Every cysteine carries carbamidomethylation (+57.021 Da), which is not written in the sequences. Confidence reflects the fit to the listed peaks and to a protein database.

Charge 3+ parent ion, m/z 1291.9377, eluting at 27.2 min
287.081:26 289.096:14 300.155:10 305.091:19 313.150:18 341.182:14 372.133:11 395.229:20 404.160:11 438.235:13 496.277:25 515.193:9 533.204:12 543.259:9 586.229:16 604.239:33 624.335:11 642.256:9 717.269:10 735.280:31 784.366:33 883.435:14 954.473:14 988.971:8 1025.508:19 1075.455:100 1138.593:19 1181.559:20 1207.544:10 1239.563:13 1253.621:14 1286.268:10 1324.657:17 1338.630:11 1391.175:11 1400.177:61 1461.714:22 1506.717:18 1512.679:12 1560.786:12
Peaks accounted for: 395.229: y3; 496.277: y4; 624.335: y5; 784.366: y6; 883.435: y7; 954.473: y8; 1025.508: y9; 1138.593: y10; 1253.621: y11; 1324.657: y12; 1461.714: y13; 1560.786: y14; 1181.559: y21(2+); 1400.177: y25(2+); 305.091: b3; 404.160: b4; 533.204: b5; 604.239: b6; 735.280: b7; 1075.455: b10; 1512.679: b14; 1391.175: y25-H2O(2+); 287.081: b3-H2O; 515.193: b5-H2O; 586.229: b6-H2O; 717.269: b7-H2O; 1286.268: precursor-NH3(3+); 289.096: internal CQ; 300.155: internal VEA; 341.182: internal KPD; 438.235: internal KPDP
First choice: GSCVEAMKPDPKPDGLSEHYDVHADIAAVCQTFTK
Conf.: very high, 99%
Not ruled out: none
PTMs: only the fixed ones
Elemental formula: C166H257N45O56S3
Monoisotopic mass: 3872.7808 Da
Mass error: +2.7 ppm
Share of listed intensity explained: 86%
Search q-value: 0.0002
Neutral mass: 3872.791 Da

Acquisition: Digestion protease: trypsin. MS2 spectra: HCD, acquired on Q Exactive.